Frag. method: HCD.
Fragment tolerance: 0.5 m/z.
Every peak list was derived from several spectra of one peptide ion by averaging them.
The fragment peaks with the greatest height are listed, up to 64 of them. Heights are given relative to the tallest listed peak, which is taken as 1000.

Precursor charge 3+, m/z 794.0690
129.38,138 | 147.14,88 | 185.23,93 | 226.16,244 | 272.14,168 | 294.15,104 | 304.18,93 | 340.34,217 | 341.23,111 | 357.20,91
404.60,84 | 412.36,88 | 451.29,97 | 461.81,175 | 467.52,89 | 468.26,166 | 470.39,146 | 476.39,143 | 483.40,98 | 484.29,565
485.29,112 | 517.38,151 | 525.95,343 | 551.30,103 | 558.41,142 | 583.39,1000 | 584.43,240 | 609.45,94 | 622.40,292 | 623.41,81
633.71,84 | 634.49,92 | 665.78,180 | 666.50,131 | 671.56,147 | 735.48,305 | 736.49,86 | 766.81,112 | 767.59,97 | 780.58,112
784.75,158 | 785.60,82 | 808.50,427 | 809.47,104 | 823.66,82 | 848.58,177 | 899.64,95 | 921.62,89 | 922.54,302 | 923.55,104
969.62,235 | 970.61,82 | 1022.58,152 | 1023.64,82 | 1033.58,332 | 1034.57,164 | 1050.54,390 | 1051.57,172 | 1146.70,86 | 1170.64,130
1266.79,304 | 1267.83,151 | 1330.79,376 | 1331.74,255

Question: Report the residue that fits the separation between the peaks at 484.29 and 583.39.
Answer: The match is valine (V): gap 99.10, residue mass 99.07.

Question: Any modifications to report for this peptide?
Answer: Yes. To be listed: oxidation on M20.

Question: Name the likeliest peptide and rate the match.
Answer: PRDDVPQNQPSLGQIIAQEM(ox)K
How sure: firm, 99%

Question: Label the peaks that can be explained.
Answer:
147.14 y1+
185.23 b3++
226.16 a2+
294.15 y2+
461.81 b8++
484.29 b4+
485.29 b4+ isotope
525.95 b9++
551.30 y4+
583.39 b5+
584.43 b5+ isotope
622.40 y5+
623.41 y5+ isotope
735.48 y6+
736.49 y6+ isotope
808.50 b7+
809.47 b7+ isotope
823.66 b15++
848.58 y7+
899.64 y16++
922.54 b8+
923.55 b8+ isotope
1022.58 a9+
1033.58 y9+
1034.57 y9+ isotope
1050.54 b9+
1051.57 b9+ isotope
1146.70 y10+
1330.79 y12+
1331.74 y12+ isotope

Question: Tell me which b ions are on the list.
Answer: b3, b4, b5, b7, b8, b9 and b15.